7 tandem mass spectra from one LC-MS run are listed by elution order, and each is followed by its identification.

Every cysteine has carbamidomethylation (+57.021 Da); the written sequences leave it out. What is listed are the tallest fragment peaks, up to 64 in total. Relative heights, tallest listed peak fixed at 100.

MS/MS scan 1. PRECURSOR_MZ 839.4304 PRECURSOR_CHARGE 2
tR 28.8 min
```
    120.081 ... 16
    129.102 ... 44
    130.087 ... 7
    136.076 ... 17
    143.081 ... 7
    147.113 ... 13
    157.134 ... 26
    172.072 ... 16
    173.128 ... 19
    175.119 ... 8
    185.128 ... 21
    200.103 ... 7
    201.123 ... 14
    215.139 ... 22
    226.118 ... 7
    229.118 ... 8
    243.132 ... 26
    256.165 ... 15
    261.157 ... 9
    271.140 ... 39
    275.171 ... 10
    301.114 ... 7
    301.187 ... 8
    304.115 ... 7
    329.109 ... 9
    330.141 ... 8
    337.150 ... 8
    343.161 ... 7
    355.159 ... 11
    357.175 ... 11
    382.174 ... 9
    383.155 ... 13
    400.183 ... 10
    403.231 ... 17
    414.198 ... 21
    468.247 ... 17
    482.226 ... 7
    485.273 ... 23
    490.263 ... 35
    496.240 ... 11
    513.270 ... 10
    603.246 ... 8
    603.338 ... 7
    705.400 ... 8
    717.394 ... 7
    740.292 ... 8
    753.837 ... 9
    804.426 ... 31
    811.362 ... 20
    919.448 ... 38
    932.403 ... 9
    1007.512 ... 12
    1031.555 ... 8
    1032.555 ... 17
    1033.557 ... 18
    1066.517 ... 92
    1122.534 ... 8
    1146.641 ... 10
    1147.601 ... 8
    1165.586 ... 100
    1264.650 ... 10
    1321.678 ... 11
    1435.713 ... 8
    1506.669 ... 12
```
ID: LENGVVFDSNISGAGAK 90%
Modifications: none
Monoisotopic mass: 1676.8370 Da
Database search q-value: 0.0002
Residues whose order the peaks leave open: L1-E2, G13-A14, G15-A16
Peak assignments:
* 147.113 = y1
* 275.171 = y3
* 403.231 = y5
* 490.263 = y6
* 603.338 = y7
* 717.394 = y8
* 804.426 = y9
* 919.448 = y10
* 1066.517 = y11
* 1165.586 = y12
* 1264.650 = y13
* 1321.678 = y14
* 1435.713 = y15
* 243.132 = b2
* 357.175 = b3
* 414.198 = b4
* 513.270 = b5
* 129.102 = y1-H2O
* 130.087 = y1-NH3
* 201.123 = y2-NH3
* 496.240 = b5-NH3
* 215.139 = a2
* 485.273 = a5
* 172.072 = int. NG
* 200.103 = int. AGA
* 256.165 = int. GVV
* 271.140 = int. NGV
* 301.114 = int. ENG
* 400.183 = int. ENGV
* 120.081 = imm(F)

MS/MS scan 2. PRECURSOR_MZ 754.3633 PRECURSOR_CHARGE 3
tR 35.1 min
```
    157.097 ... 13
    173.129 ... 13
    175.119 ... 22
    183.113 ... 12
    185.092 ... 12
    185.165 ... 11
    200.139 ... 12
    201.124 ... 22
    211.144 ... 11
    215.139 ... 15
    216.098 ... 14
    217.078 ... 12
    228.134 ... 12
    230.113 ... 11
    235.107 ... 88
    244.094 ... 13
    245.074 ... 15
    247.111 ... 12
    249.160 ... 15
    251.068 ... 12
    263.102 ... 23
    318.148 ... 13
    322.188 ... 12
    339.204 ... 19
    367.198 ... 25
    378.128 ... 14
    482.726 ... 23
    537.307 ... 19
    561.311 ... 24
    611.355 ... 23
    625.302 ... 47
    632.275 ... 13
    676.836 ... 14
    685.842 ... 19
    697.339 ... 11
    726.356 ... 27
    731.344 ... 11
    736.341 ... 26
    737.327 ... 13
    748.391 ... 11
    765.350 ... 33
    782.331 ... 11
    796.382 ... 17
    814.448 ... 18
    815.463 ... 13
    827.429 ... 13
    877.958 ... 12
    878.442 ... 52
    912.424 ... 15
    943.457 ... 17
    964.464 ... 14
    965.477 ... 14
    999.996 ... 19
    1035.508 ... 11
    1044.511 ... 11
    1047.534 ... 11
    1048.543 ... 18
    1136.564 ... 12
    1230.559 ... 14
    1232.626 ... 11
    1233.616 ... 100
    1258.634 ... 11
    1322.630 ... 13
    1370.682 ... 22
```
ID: DFDETVAIHPTASEELVTMR 99%
Modifications: none
Monoisotopic mass: 2260.0682 Da
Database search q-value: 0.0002
Residues whose order the peaks leave open: D1-F2, V6-I8, S13-E14, E15-M19
Peak assignments:
* 175.119 = y1
* 748.391 = y6
* 964.464 = y8
* 1035.508 = y9
* 1136.564 = y10
* 1233.616 = y11
* 1370.682 = y12
* 685.842 = y12++
* 827.429 = y15++
* 877.958 = y16++
* 999.996 = y18++
* 263.102 = b2
* 378.128 = b3
* 676.836 = y12-H2O++
* 235.107 = a2
* 322.188 = int. AIH

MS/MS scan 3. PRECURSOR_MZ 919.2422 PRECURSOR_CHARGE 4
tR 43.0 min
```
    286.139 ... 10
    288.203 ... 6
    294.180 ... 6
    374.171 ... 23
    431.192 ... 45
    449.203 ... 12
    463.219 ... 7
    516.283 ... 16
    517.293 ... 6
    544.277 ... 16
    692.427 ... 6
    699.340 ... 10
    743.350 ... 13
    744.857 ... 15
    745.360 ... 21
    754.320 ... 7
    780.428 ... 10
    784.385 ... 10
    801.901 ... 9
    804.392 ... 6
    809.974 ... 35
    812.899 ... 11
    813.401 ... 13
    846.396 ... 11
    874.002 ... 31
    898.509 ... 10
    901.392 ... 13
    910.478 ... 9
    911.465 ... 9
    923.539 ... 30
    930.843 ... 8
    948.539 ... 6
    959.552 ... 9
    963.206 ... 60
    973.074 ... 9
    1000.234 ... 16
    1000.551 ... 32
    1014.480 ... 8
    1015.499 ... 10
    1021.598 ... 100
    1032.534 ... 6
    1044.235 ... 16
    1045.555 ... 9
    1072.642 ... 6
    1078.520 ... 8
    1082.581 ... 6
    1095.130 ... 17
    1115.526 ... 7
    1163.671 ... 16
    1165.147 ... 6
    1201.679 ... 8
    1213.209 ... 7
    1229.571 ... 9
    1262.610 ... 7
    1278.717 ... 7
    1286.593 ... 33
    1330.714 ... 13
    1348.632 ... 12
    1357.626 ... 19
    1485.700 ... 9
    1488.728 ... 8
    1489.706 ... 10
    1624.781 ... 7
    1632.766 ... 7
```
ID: [-17.0265]-QVYGIDQPPHMVHFPVVGAPILTQTPVVNQRPR 90%
Modifications: cyclisation to pyroglutamate on the N-terminus
Monoisotopic mass: 3672.9351 Da
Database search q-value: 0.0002
Residues whose order the peaks leave open: Q1-Y3, D6-Q7, G18-A19, P20-R33
Peak assignments:
* 809.974 = y14++
* 874.002 = y16++
* 923.539 = y17++
* 973.074 = y18++
* 1021.598 = y19++
* 1095.130 = y20++
* 1163.671 = y21++
* 1213.209 = y22++
* 1278.717 = y23++
* 898.509 = y24+++
* 930.843 = y25+++
* 963.206 = y26+++
* 1044.235 = y28+++
* 374.171 = b3
* 431.192 = b4
* 544.277 = b5
* 1348.632 = b12
* 1485.700 = b13
* 743.350 = b13++
* 1632.766 = b14
* 948.539 = y8-NH3
* 516.283 = a5
* 286.139 = int. GID
* 449.203 = int. YGID
* 699.340 = int. PPHMVH

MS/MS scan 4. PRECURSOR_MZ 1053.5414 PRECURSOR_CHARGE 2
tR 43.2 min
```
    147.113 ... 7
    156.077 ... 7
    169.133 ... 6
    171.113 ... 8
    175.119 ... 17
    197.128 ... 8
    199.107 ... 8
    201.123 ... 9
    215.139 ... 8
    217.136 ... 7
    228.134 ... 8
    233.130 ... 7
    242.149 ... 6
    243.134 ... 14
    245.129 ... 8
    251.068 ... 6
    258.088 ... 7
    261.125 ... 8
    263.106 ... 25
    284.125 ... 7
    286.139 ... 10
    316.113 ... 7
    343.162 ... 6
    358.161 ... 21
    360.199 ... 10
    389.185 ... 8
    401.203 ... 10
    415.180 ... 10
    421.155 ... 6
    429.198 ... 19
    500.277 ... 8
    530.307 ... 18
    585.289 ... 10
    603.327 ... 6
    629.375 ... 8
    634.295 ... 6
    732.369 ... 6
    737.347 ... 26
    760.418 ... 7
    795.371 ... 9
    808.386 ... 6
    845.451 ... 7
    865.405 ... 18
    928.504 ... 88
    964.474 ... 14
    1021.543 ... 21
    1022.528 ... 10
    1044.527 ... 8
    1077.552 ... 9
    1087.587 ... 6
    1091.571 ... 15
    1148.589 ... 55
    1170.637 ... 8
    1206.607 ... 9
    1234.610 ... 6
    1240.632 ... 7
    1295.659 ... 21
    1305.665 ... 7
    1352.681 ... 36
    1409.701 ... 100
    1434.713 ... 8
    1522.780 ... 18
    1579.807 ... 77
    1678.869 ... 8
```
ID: GIASPFVEVEIVGAPYDNTK 90%
Modifications: none
Monoisotopic mass: 2105.0681 Da
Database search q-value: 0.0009
Residues whose order the peaks leave open: G1-I2, S4-V7, P15-T19
Peak assignments:
* 147.113 = y1
* 737.347 = y6
* 808.386 = y7
* 865.405 = y8
* 964.474 = y9
* 1077.552 = y10
* 1206.607 = y11
* 1305.665 = y12
* 1434.713 = y13
* 171.113 = b2
* 242.149 = b3
* 1044.527 = precursor-H2O++

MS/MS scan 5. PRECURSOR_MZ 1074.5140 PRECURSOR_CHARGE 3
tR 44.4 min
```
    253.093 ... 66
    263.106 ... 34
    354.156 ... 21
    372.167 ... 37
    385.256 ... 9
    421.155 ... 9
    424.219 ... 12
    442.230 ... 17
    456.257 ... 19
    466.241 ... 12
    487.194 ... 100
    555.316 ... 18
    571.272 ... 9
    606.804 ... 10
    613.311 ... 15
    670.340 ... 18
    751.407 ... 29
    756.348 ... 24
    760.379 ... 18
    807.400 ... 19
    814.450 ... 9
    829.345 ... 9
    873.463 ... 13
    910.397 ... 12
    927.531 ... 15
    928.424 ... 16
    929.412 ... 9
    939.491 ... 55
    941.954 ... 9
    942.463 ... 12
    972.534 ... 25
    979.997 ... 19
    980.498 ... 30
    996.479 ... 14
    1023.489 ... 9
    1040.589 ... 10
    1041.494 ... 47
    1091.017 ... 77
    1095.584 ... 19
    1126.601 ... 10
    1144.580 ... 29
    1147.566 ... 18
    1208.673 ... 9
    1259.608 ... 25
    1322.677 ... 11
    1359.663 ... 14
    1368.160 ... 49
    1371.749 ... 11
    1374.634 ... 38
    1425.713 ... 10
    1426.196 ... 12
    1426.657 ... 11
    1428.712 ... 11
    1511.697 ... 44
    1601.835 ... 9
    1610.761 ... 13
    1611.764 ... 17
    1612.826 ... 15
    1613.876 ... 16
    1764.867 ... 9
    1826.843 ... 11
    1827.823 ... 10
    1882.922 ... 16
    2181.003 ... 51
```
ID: SFHDPTGSVIPGSLSEVHDDGDVLFFGSFR 99%
Modifications: none
Monoisotopic mass: 3220.5102 Da
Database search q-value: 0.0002
Residues whose order the peaks leave open: S1-F2, P5-S8, P11-L14, S15-E16, G21-D22, G27-R30
Peak assignments:
* 466.241 = y4
* 613.311 = y5
* 760.379 = y6
* 873.463 = y7
* 972.534 = y8
* 1144.580 = y10
* 1259.608 = y11
* 1374.634 = y12
* 1511.697 = y13
* 756.348 = y13++
* 1610.761 = y14
* 1826.843 = y16
* 2181.003 = y20
* 1091.017 = y20++
* 1147.566 = y21++
* 1368.160 = y26++
* 996.479 = y28+++
* 372.167 = b3
* 487.194 = b4
* 829.345 = b8
* 928.424 = b9
* 1041.494 = b10
* 1611.764 = b16
* 1359.663 = y26-NH3++
* 354.156 = b3-H2O
* 910.397 = b9-H2O
* 1023.489 = b10-H2O
* 253.093 = int. HD
* 442.230 = int. PTGSV
* 555.316 = int. PTGSVI
* 571.272 = int. PGSLSE

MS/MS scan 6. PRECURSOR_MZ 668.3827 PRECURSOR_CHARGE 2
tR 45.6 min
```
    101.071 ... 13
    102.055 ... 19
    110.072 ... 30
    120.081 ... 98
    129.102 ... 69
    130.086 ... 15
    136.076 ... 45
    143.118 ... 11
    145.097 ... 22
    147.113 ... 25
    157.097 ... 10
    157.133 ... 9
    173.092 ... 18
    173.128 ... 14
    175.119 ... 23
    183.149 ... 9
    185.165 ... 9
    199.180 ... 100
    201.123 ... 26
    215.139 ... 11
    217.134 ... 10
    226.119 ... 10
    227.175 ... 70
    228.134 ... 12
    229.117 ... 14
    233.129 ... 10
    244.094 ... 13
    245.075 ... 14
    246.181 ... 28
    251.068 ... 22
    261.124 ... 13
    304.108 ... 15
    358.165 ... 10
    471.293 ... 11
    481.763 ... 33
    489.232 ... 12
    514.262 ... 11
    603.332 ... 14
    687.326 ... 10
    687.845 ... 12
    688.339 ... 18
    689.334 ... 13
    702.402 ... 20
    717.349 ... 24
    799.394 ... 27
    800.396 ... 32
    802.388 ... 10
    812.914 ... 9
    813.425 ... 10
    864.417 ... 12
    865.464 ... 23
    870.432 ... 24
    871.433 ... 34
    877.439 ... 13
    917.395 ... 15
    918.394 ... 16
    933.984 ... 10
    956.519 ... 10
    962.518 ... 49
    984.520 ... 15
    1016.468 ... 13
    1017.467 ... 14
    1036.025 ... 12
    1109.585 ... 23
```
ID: LIFPYVELDVK 99%
Modifications: none
Monoisotopic mass: 1334.7486 Da
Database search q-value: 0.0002
Residues whose order the peaks leave open: E7-D9
Peak assignments:
* 147.113 = y1
* 246.181 = y2
* 603.332 = y5
* 702.402 = y6
* 865.464 = y7
* 962.518 = y8
* 481.763 = y8++
* 1109.585 = y9
* 227.175 = b2
* 471.293 = b4
* 129.102 = y1-H2O
* 130.086 = y1-NH3
* 199.180 = a2
* 201.123 = int. VE-CO
* 229.117 = int. VE
* 233.129 = int. PY-CO
* 261.124 = int. PY
* 489.232 = int. PYVE
* 717.349 = int. PYVELD
* 102.055 = imm(E)
* 120.081 = imm(F)
* 136.076 = imm(Y)

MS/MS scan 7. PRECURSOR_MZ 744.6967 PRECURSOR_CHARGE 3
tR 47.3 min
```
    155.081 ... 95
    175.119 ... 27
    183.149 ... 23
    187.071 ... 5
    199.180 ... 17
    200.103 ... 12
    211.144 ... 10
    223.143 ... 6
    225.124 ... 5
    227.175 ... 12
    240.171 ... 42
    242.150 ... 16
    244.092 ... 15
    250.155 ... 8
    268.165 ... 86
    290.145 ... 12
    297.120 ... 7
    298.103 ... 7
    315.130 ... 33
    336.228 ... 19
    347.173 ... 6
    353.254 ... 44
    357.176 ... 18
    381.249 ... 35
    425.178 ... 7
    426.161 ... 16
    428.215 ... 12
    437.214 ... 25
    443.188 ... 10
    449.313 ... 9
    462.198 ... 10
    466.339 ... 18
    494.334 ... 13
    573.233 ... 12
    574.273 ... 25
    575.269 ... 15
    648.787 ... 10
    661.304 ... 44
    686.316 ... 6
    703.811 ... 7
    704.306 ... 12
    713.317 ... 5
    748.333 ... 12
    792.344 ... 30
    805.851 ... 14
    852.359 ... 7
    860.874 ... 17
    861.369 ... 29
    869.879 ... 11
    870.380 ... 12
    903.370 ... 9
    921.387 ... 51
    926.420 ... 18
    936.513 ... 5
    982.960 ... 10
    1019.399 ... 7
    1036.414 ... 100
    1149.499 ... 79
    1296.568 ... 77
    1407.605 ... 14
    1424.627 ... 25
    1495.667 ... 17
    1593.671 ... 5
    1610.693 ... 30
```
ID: GPILLQDAQFLDEMSHFDR 99%
Modifications: none
Monoisotopic mass: 2231.0681 Da
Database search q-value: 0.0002
Residues whose order the peaks leave open: G1-P2
Peak assignments:
* 175.119 = y1
* 290.145 = y2
* 437.214 = y3
* 574.273 = y4
* 661.304 = y5
* 792.344 = y6
* 921.387 = y7
* 1036.414 = y8
* 1149.499 = y9
* 1296.568 = y10
* 648.787 = y10++
* 1424.627 = y11
* 1495.667 = y12
* 748.333 = y12++
* 1610.693 = y13
* 805.851 = y13++
* 869.879 = y14++
* 926.420 = y15++
* 982.960 = y16++
* 155.081 = b2
* 268.165 = b3
* 381.249 = b4
* 494.334 = b5
* 936.513 = b9
* 903.370 = y7-H2O
* 1407.605 = y11-NH3
* 703.811 = y11-H2O++
* 704.306 = y11-NH3++
* 1593.671 = y13-NH3
* 860.874 = y14-H2O++
* 861.369 = y14-NH3++
* 250.155 = b3-H2O
* 240.171 = a3
* 353.254 = a4
* 466.339 = a5
* 183.149 = int. PI-CO
* 187.071 = int. DA
* 199.180 = int. IL-CO
* 200.103 = int. AQ
* 211.144 = int. PI
* 227.175 = int. IL
* 242.150 = int. LQ
* 244.092 = int. QD
* 315.130 = int. QDA
* 347.173 = int. AQF
* 357.176 = int. LQD
* 428.215 = int. LQDA
* 443.188 = int. QDAQ
* 462.198 = int. DAQF
* 870.380 = y14++ isotope

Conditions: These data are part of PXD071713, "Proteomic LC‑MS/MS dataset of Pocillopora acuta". Organism: Pocillopora acuta. Pools of 10 larvae extracted with TFA and neutralised with Tris, reduced (TCEP), alkylated (chloroacetamide), trypsin-digested and C18-desalted. NanoLC on CSH C18 with a 45 min gradient, Q Exactive HF, positive ESI, Top20 DDA. Sample details: material: whole larvae (pool of 10); time: planula larva. Cleavage enzyme: trypsin. Measured on Q Exactive HF (HCD).